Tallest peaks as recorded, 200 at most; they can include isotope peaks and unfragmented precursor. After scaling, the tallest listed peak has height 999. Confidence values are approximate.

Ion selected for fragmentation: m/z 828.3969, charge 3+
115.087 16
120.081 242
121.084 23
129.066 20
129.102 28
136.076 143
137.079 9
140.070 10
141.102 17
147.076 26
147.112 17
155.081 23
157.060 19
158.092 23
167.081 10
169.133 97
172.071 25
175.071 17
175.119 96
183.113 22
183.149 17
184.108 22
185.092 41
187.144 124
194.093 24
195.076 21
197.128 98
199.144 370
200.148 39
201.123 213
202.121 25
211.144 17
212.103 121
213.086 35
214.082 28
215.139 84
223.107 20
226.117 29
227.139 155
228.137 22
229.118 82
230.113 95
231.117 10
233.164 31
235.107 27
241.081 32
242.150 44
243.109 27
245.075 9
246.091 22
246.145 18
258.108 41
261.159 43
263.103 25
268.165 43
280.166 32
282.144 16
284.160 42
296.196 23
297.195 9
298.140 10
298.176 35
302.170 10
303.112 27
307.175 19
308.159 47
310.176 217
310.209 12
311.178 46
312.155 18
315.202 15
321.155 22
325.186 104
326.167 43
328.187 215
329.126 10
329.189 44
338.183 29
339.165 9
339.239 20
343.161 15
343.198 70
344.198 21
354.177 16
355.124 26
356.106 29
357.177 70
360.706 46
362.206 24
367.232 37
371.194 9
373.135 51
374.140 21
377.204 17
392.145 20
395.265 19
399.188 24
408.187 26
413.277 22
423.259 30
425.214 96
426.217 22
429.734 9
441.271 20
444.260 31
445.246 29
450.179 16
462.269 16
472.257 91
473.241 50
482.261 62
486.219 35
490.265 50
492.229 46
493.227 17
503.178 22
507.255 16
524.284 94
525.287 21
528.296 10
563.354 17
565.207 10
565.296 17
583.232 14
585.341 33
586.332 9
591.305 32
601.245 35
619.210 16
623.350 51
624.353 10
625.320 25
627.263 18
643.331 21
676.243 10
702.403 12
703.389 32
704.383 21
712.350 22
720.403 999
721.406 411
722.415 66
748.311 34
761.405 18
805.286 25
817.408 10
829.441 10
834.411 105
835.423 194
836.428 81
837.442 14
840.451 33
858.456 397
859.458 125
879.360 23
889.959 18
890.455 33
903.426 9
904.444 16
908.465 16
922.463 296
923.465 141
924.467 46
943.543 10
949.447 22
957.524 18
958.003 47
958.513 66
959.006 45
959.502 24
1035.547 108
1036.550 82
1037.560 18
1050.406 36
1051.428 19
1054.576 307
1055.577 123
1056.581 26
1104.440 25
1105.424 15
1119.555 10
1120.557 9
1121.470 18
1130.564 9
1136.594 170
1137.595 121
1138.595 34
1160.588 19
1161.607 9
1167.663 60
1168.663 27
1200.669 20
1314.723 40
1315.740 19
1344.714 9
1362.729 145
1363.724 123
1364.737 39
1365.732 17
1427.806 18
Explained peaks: F immonium = 120.081, F immonium 13C = 121.084, Y immonium = 136.076, Y immonium 13C = 137.079, y1-NH3 = 158.092, y1 = 175.119, a2 = 201.123, int. GAP = 226.117, b2 = 229.118, int. NGA = 243.109, int. TIS-H2O = 284.160, int. PVV = 296.196, int. TIS = 302.170, int. DPV = 312.155, y2-NH3 = 321.155, y2 = 338.183, b3-H2O = 339.165, int. QED-H2O = 355.124, b3 = 357.177, y6(2+) = 360.706, int. LQE = 371.194, int. QED = 373.135, int. QED 13C = 374.140, int. EDF = 392.145, int. SDPV = 399.188, y3-NH3 = 408.187, y3 = 425.214, y3 13C = 426.217, b4 = 486.219, y4-NH3 = 507.255, y4 = 524.284, y4 13C = 525.287, b5-H2O = 583.232, b5 = 601.245, y5 = 623.350, y5 13C = 624.353, y6 = 720.403, y6 13C = 721.406, y6 13C2 = 722.415, b6 = 748.311, y7 = 835.423, y7 13C = 836.428, y8-H2O = 904.444, y8 = 922.463, y8 13C = 923.465, y8 13C2 = 924.467, y9 = 1035.547, y9 13C = 1036.550, y9 13C2 = 1037.560, y10 = 1136.594, y10 13C = 1137.595, y10 13C2 = 1138.595
Candidate peptides:
  DLQEDFM[Oxidation]NGAPITISDPVVSYR (very likely)
  DLQEDFMNGAP[Oxidation]ITISDPVVSYR (long shot)
PTMs: oxidation on M7
Monoisotopic mass: 2482.1686 Da
Precursor mass error: +0.1 ppm
Matched intensity: 42%
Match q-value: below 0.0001
Protein: Tr-type G domain-containing protein (PANT1444_LOCUS1157, A0A7S0E0A0)
Species: Phaeocystis antarctica

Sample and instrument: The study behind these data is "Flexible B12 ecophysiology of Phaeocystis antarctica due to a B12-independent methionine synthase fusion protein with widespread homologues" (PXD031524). The sample analysed here came from Phaeocystis antarctica. Tryptic digests of culture proteins; trap and C18 reverse-phase nano-LC (140 min gradient) on a Q Exactive Orbitrap, data-dependent top-10 MS2, label-free. The enzyme used for digestion was trypsin. Instrument for these spectra: Q Exactive.